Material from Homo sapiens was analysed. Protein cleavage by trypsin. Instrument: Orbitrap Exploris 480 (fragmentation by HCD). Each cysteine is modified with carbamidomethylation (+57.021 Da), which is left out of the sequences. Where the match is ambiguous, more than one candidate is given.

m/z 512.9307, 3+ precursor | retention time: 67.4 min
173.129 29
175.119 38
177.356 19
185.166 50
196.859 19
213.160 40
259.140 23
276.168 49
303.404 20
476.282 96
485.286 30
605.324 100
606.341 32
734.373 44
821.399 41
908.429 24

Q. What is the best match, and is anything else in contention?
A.
1. IVESLSSSEESITR (0.99)

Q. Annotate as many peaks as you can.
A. y1 (175.12), a2 (185.17), b2 (213.16), y2-NH3 (259.14), y2 (276.17), y4 (476.28), y5 (605.32), y6 (734.37), y7 (821.40), y8 (908.43)

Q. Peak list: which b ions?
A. b2.

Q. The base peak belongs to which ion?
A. Ion y5 is the peak at m/z 605.324: the last 5 residues (ESITR), charge 1+.

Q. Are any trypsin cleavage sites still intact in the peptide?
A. No missed sites.